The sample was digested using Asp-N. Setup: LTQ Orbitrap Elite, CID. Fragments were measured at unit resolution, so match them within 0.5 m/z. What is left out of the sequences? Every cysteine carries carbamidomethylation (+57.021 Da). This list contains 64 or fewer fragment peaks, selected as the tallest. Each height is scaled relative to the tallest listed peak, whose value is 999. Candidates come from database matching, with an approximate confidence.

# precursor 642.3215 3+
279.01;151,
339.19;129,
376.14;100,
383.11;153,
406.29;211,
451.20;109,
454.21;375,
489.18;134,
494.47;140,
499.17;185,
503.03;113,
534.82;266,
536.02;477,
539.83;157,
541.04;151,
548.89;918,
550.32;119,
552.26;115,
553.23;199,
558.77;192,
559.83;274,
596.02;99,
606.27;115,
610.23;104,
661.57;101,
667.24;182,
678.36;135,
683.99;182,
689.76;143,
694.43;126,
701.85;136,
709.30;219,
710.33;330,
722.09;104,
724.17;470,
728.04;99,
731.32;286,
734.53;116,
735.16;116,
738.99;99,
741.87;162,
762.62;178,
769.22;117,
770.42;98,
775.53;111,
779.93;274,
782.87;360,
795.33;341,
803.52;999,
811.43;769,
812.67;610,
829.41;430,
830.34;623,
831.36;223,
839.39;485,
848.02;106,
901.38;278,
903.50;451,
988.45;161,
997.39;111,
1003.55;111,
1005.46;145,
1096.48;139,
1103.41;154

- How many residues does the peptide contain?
  Residues: 19.

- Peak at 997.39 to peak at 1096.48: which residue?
  Spacing 99.09 -> valine (V), residue mass 99.07.

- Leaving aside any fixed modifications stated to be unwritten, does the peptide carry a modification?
  Nope.

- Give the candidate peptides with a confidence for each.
  DDAPAAGEAKAVPEELLQT (prob. 99%)

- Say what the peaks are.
  829.41 [y7], 848.02 [y17^2], 997.39 [b11], 499.17 [b11^2], 1096.48 [b12], 548.89 [b12^2], 782.87 [b16^2], 839.39 [b17^2], 903.50 [b18^2], 709.30 [b8-H2O]

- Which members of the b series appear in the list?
  b11, b12, b16, b17 and b18.

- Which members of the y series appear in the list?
  y7 and y17.

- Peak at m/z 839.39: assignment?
  m/z 839.39 corresponds to b17^2, i.e. the first 17 residues (DDAPAAGEAKAVPEELL), charge 2+.